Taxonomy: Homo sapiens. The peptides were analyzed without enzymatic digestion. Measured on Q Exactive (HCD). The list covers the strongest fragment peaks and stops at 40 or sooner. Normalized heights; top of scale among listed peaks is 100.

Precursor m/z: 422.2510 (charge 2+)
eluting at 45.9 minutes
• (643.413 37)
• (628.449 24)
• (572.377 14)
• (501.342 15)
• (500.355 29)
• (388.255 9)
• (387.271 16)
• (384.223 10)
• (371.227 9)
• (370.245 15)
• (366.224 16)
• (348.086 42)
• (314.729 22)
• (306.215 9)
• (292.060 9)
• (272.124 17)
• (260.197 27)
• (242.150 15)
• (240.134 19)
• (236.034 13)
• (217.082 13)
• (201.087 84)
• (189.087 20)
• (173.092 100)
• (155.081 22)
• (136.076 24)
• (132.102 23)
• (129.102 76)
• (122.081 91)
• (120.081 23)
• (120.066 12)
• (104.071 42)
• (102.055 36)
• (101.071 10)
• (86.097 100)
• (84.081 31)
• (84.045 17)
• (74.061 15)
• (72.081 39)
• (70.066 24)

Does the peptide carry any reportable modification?
Negative.

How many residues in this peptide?
It contains 8 residues.

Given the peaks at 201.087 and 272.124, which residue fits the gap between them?
The residue mass of alanine (A) is 71.037, which matches the gap of 71.037.

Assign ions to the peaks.
132.102  y1 +L
260.197  y2 +K
388.255  y3 +Q
501.342  y4 +L
572.377  y5 +A
643.413  y6 +A
201.087  b2 +AE
272.124  b3 +A
370.245  y3-H2O
371.227  y3-NH3
173.092  a2
384.223  internal-AALQ
84.045  Imm-E-H2O
84.081  Imm-K-NH3
86.097  Imm-L/I
101.071  Imm-Q
102.055  Imm-E

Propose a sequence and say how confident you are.
AEAALQKL
Conf.: very strong
Alternative assignments: n/a

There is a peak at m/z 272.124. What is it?
mz=272.124; ion=b3; description=the first 3 residues (AEA), charge 1+